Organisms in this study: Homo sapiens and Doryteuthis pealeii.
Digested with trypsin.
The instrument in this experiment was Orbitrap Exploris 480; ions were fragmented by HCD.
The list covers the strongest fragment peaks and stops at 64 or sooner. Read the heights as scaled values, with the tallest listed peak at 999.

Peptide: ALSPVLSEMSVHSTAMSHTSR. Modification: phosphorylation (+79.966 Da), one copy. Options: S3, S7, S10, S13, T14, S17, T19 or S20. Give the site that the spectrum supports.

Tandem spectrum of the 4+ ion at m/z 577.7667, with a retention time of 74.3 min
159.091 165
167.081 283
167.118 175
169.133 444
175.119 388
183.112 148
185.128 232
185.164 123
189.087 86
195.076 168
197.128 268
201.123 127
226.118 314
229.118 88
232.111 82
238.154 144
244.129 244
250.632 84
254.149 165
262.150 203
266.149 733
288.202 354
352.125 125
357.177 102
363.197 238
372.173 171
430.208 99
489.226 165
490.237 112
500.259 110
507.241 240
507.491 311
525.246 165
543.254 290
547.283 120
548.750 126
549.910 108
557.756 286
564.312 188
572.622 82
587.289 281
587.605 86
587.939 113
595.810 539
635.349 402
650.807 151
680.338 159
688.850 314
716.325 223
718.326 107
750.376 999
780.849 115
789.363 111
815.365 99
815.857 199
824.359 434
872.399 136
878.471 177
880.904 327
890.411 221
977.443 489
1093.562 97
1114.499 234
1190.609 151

The location is S3: ALS(ph)PVLSEMSVHSTAMSHTSR. What is seen for b3 at 352.125, y15^2 at 824.359 and y16^2 at 880.904 fits S3 and does not fit S7. Compatible with y13^2 at 716.325, y15^2 at 824.359 and y16^2 at 880.904: S3. Not compatible: S10. y15^2 at 824.359, y16^2 at 880.904 and y9 at 977.443 can be matched with the modification on S3, but not with it on S13.

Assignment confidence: 99%
Labelled peaks: 977.443 y9, 169.133 PV-CO internal, 824.359 y15^2, 175.119 y1, 880.904 y16^2, 557.756 y10^2, 587.289 y5, 197.128 PV internal, 363.197 y3, 1114.499 y10, 185.128 b2, 716.325 y13^2, 890.411 y8, 262.150 y2, 815.857 y15-NH3^2, 167.118 b2-H2O, 372.173 y10^3, 254.149 b3-H3PO4, 489.226 y9^2, 650.807 y12^2, 183.112 LS-H2O internal, 872.399 y8-H2O, 201.123 LS internal, 548.750 y10-H2O^2, 352.125 b3, 780.849 y14^2, 587.939 y16^3 isotope, 789.363 y7, 500.259 y4, 549.910 y15^3, 718.326 y6, 815.365 y15-H2O^2, 587.605 y16^3, 189.087 ST internal, 250.632 y4^2